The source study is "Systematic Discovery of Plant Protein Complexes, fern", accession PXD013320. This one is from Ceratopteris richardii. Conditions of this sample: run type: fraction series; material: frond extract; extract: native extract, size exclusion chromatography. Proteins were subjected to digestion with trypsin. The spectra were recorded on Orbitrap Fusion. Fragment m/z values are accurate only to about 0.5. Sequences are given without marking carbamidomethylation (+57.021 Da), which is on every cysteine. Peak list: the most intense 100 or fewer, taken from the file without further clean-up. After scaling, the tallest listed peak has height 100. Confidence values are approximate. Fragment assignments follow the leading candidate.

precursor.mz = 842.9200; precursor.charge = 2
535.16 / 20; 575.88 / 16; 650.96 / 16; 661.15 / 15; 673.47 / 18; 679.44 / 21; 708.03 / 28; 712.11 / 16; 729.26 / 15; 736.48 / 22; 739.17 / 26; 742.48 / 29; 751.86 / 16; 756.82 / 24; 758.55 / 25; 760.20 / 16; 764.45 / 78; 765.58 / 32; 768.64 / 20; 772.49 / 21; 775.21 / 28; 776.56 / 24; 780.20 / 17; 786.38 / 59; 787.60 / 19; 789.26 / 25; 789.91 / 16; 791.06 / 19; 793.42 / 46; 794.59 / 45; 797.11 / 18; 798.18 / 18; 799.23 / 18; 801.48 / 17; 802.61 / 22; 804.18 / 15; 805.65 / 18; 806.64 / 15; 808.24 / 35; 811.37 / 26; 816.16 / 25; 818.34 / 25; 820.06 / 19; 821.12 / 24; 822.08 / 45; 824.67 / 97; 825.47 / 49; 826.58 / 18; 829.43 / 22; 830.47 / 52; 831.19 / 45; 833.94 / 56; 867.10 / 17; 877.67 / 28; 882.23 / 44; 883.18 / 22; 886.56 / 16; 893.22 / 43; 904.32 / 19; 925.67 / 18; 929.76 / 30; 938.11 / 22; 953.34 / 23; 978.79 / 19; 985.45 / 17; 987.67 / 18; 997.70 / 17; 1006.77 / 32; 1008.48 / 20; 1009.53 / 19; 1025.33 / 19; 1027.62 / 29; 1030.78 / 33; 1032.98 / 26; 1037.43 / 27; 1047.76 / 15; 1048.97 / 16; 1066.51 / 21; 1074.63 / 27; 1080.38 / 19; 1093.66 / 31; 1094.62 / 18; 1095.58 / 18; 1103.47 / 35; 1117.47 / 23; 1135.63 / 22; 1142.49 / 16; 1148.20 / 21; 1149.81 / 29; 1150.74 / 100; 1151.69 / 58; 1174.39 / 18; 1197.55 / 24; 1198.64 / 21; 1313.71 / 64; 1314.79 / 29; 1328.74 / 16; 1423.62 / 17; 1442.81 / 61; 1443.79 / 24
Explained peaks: y(6) at 764.45; y(7) +I at 877.67; y(8) +E at 1006.77; y(9) +S at 1093.66; y(10) +G at 1150.74; y(10)²⁺ at 575.88; y(11) +Y at 1313.71; y(12) +E at 1442.81; y(13)²⁺ +E at 786.38; b(6) at 679.44; b(10) at 1197.55; precursor-H2O²⁺ at 833.94; y(6) 13C at 765.58; y(9) 13C at 1094.62; y(10) 13C at 1151.69; b(10) 13C at 1198.64; y(11) 13C at 1314.79; y(12) 13C at 1443.79
Possible identities:
* IEEYGSEIFELLDK	99%
PTMs: none; Elemental formula: C77H117N15O27; Theoretical neutral mass: 1683.8243 Da; Precursor mass error: +0.7 ppm; Explained intensity: 27%; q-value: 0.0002; Source protein: Ferredoxin--NADP reductase, chloroplastic (KP509_39G037900, A0A8T2Q0I3); Residues: 317-330; Precursor neutral mass: 1683.825 Da; Order not shown by the fragments: F9-E10, L11-K14